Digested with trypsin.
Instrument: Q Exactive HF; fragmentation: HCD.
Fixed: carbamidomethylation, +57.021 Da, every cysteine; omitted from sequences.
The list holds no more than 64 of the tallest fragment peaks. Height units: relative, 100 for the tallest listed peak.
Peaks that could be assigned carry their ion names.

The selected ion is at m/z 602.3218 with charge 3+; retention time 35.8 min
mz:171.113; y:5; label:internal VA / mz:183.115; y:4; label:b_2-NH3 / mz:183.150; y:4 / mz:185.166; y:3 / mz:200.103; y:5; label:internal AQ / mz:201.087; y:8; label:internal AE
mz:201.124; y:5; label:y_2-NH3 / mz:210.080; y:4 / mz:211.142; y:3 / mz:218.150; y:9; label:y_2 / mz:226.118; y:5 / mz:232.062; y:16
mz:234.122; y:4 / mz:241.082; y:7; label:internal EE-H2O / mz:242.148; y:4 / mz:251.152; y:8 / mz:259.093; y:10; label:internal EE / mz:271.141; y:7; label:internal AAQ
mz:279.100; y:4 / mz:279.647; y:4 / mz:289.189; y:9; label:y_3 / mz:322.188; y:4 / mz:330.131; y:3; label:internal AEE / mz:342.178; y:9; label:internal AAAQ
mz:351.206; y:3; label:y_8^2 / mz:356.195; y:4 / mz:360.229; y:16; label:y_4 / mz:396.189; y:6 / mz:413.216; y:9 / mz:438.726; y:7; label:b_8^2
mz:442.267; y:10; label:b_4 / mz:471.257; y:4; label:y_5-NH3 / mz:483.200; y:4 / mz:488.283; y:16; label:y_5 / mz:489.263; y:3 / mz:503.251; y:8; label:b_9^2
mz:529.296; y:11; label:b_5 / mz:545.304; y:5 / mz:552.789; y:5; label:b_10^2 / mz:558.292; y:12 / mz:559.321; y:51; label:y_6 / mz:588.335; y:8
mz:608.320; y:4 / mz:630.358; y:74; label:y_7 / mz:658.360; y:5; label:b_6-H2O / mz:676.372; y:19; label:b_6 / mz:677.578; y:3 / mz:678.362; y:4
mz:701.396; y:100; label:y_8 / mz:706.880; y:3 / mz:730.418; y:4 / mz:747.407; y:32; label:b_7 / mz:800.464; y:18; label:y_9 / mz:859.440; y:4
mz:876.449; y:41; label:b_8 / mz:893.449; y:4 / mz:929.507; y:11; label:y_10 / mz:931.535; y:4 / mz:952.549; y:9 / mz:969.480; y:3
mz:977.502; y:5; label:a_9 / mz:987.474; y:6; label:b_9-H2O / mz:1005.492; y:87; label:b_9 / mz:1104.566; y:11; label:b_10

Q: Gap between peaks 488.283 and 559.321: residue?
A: Here the gap is 71.038, a match for alanine (A) with its residue mass of 71.037.

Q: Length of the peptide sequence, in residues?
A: Number of residues: 18.

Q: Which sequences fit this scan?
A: KAELSFAEEVAAAQAAAK
Match confidence: 99%

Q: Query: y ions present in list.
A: y2, y3, y4, y5, y6, y7, y8, y9 and y10.